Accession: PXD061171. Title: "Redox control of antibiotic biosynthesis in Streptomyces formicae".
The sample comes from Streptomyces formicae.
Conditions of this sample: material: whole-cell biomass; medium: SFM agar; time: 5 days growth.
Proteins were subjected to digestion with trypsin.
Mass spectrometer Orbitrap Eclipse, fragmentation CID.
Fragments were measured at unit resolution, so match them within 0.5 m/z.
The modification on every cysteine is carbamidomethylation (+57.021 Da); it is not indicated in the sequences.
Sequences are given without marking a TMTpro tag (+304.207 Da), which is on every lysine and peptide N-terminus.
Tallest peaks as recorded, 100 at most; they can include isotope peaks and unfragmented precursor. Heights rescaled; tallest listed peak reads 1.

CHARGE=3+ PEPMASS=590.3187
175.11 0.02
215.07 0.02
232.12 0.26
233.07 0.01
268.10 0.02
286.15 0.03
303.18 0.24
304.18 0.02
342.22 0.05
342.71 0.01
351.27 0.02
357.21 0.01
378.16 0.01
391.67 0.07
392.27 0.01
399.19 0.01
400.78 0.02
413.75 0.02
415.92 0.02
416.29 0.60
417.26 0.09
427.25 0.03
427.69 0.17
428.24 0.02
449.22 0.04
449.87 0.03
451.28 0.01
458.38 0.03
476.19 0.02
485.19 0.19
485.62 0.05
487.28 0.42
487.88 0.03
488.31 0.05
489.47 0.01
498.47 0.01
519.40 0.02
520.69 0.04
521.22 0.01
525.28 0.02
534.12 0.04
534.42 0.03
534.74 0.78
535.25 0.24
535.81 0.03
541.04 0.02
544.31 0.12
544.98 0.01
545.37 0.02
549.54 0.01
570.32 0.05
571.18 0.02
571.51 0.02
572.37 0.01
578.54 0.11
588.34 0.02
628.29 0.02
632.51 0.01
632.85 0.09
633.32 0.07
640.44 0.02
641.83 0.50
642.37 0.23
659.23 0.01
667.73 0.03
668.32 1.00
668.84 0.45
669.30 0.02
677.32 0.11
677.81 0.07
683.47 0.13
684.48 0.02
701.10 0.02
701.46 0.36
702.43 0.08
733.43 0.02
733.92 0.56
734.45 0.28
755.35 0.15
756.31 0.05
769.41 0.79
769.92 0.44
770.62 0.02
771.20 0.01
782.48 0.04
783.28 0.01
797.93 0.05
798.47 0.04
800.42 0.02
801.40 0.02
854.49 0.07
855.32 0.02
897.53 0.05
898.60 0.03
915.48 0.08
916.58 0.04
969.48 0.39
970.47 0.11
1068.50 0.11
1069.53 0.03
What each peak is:
  232.12 y2
  303.18 y3
  416.29 y4
  487.28 y5
  701.46 y7
  351.27 y7²⁺
  400.78 y8²⁺
  915.48 y9
  458.38 y9²⁺
  640.44 b3
  755.35 b4
  854.49 b5
  427.69 b5²⁺
  969.48 b6
  485.19 b6²⁺
  1068.50 b7
  534.74 b7²⁺
  641.83 b9²⁺
  677.32 b10²⁺
  733.92 b11²⁺
  769.41 b12²⁺
  797.93 b13²⁺
  215.07 y2-NH3
  286.15 y3-NH3
  570.32 y6-H2O
  683.47 y7-H2O
  782.48 y8-H2O
  897.53 y9-H2O
  632.85 b9-H2O²⁺
  668.32 b10-H2O²⁺
  417.26 y4+i
  571.18 y6-H2O+i
  684.48 y7-H2O+i
  702.43 y7+i
  756.31 b4+i
  855.32 b5+i
  898.60 y9-H2O+i
  916.58 y9+i
  970.47 b6+i
  1069.53 b7+i
Putative peptide: GYDDVDVLTAIAGR (confidence 99%)
Molecular formula: C71[13C]7H126N18[15N]2O26
Calculated mass: 1767.9328 Da
Explained intensity: 71%
Bond coverage: 10 of 13
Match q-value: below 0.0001
Protein: cAMP-binding proteins-catabolite gene activator and regulatory subunit of cAMP-dependent protein kinase (KY5_0683, A0A291Q1T7)
Observed mass: 1767.934 Da